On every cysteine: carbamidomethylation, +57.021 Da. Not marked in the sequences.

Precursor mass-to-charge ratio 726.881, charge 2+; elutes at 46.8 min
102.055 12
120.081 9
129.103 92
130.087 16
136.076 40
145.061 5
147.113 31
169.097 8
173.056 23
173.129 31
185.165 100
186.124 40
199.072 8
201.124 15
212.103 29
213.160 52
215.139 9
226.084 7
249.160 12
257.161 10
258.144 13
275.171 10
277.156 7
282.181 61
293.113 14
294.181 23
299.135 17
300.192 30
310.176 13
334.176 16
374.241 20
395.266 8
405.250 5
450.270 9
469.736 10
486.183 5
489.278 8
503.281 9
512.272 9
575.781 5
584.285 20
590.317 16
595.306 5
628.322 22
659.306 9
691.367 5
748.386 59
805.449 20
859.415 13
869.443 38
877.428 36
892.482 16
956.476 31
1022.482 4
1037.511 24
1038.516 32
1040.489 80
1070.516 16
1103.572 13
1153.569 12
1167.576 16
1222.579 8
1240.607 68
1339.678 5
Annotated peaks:
- y1 +K, 147.113
- y2 +Q, 275.171
- y3 +V, 374.241
- y4 +E, 503.281
- y5 +S, 590.317
- y6 +T, 691.367
- y7 +G, 748.386
- y8 +E, 877.428
- y9 +Y, 1040.489
- y10 +I, 1153.569
- y11 +S, 1240.607
- y12 +V, 1339.678
- b2 +IV, 213.160
- b3 +S, 300.192
- y1-H2O, 129.103
- y1-NH3, 130.087
- y2-H2O, 257.161
- y2-NH3, 258.144
- y8-H2O, 859.415
- y9-H2O, 1022.482
- b3-H2O, 282.181
- b4-H2O, 395.266
- a2, 185.165
- int. SI-CO, 173.129
- int. SI, 201.124
- int. IY-CO, 249.160
- int. IY, 277.156
- int. YE, 293.113
- imm(E), 102.055
- imm(Y), 136.076
Top hit: IVSIYEGTSEVQK 0.99
Mods: none
Calculated mass: 1451.7508 Da
Matched intensity: 63%
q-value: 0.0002
Protein: Acyl-CoA dehydrogenase, short-chain specific (acdB, Q188I5)
Species: Clostridioides difficile

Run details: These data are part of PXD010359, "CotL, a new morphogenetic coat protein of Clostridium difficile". Sample: Clostridioides difficile 630. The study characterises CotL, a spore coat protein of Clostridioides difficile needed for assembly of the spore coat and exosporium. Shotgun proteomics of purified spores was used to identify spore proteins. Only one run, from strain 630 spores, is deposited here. Sample conditions: strain: 630; material: spores; extract: total spore proteins, urea 8 M. Digestion enzyme: trypsin. Measured on Q Exactive HF (HCD).